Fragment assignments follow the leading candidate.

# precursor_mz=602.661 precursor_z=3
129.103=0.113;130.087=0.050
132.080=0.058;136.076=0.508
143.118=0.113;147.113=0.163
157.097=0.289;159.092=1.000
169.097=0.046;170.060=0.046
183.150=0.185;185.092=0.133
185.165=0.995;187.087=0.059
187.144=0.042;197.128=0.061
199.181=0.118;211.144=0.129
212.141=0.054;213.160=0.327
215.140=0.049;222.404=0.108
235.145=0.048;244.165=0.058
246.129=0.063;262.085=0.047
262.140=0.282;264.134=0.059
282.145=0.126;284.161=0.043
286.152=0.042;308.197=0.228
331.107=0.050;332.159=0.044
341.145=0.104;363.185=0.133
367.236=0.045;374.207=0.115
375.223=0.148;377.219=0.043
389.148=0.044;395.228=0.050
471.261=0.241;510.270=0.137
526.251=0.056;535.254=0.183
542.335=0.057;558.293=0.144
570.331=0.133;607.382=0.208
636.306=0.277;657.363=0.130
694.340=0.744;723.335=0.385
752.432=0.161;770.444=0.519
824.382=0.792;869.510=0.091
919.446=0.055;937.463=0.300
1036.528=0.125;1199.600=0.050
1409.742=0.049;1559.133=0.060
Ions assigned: 129.103 (y1-H2O); 130.087 (y1-NH3); 136.076 (immonium Y); 147.113 (y1); 157.097 (SP-CO internal); 183.150 (PL-CO internal); 185.092 (SP internal); 185.165 (a2); 187.144 (LT-CO internal); 197.128 (LT-H2O internal); 211.144 (PL internal); 213.160 (b2); 215.140 (LT internal); 262.085 (TC[Carbamidomethyl] internal); 262.140 (y2); 264.134 (SPP-H2O internal); 282.145 (SPP internal); 284.161 (VSP internal); 308.197 (PPL internal); 374.207 (PLY internal); 375.223 (y3); 389.148 (C[Carbamidomethyl]LD internal); 395.228 (SPPL internal); 471.261 (PPLY internal); 535.254 (y4); 570.331 (PPLYV internal); 607.382 (b6); 636.306 (y5); 723.335 (y6); 752.432 (b7-H2O); 770.444 (b7); 824.382 (y7); 869.510 (b8); 919.446 (y8-H2O); 937.463 (y8); 1036.528 (y9); 1199.600 (y10); 1409.742 (y12)
Proposed sequence: LVSPPLYVLTSTC[Carbamidomethyl]LDK, 0.99
PTMs: carbamidomethylation on C13; Molecular formula: C82H136N18O25S; Calculated mass: 1804.9645 Da; Order not shown by the fragments: L1-V2, S3-P4, P5-L6

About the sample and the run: The origin of the sample is Verticillium dahliae JR2. Experimental condition: strain: JR2; material: mycelium; medium: potato dextrose medium; time: 5 days growth; extract: GFP-Trap pull-down eluate. The peptides come from proteins digested with trypsin. MS used: Q Exactive HF. Peaks come from MaxQuant's processed lists, in which most multiply charged fragments are given as 1+.